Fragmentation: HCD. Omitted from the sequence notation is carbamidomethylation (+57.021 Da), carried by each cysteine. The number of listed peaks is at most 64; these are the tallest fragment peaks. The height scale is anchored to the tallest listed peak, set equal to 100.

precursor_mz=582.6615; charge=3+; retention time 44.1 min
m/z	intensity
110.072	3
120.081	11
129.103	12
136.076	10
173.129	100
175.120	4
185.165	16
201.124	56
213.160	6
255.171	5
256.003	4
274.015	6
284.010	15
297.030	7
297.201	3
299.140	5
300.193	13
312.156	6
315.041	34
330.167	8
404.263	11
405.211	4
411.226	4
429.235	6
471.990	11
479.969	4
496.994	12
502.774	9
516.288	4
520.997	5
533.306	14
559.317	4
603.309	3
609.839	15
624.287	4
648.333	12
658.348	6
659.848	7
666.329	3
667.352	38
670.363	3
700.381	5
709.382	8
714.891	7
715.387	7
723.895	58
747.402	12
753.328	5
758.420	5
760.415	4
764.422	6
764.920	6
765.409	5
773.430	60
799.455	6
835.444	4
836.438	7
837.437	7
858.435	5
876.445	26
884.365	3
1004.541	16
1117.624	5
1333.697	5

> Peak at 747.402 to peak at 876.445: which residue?
Observed difference: 129.043. Matching residue: glutamate (E). Residue mass: 129.043.

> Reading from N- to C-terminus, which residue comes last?
Lysine, symbol K.

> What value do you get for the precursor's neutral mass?
1744.963 Da, the result of (m/z minus 1.00728) times 3.

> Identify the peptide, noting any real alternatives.
  SLVIDTLKEVDETRK (prob. 99%)

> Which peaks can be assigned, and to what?
a2 173.129
y13(2+) 773.430
y12(2+) 723.895
b2 201.124
y11(2+) 667.352
y7 876.445
int(LV-28) 185.165
y8 1004.541
y10(2+) 609.839
y4 533.306
b3 300.193
y5 648.333
y1-18 129.103
y6 747.402
y3 404.263
y8(2+) 502.774
int(IDT) 330.167
y12-17(2+) 715.387
y12-18(2+) 714.891
int(IDT-18) 312.156
y13-17(2+) 764.920
y11-18(2+) 658.348
y13-18(2+) 764.422
int(VIDT) 429.235
int(LV) 213.160
y7-18 858.435
y11 1333.697
y9 1117.624
y9(2+) 559.317

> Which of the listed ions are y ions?
y3, y4, y5, y6, y7, y8, y9, y10, y11, y12 and y13.

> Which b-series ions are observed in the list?
b2 and b3.

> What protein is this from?
Prefoldin subunit 2 (PFDN2, Q9UHV9), residues 55 to 69.